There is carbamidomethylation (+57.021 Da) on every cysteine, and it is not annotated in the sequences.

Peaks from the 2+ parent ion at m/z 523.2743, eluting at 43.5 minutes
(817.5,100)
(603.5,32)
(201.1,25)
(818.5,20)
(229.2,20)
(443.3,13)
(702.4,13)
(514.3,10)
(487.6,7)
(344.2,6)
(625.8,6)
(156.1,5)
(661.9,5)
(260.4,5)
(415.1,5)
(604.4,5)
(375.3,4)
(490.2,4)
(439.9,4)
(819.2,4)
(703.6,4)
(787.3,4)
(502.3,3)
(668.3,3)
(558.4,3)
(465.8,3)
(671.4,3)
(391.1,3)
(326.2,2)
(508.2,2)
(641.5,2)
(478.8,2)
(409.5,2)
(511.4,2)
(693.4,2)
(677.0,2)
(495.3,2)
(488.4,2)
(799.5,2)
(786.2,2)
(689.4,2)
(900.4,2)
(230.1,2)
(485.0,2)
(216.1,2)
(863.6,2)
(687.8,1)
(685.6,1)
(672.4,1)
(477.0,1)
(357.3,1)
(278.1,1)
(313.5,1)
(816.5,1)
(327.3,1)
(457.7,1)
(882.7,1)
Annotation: 201.1 -> a2 | 229.2 -> b2 | 260.4 -> y2 | 326.2 -> b3-H2O | 344.2 -> b3 | 375.3 -> y3 | 443.3 -> b4 | 465.8 -> y8 2+ | 514.3 -> parent-H2O 2+ | 558.4 -> b5 | 603.5 -> y5 | 604.4 -> y5 M+1 | 671.4 -> b6 | 672.4 -> b6 M+1 | 702.4 -> y6 | 817.5 -> y7 | 818.5 -> y7 M+1
Best hit: DIDVDIDIK, 99%
PTMs: none | Monoisotopic mass: 1044.5339 Da | Backbone bonds with an ion: 7 of 8 | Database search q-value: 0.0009 | Neutral mass: 1044.534 Da

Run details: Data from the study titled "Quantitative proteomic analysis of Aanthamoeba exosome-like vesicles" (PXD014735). This sample is of Acanthamoeba castellanii origin. Recorded for this sample: strain: ATCC 30010; material: extracellular vesicles from culture supernatant; medium: PYG medium (proteose peptone yeast extract glucose); extract: exosome-like vesicle protein, trypsin digest, desalted. Cleavage enzyme: trypsin. Acquisition details: instrument LTQ Orbitrap, fragmentation CID. MS2 resolution: low (0.5 m/z tolerance).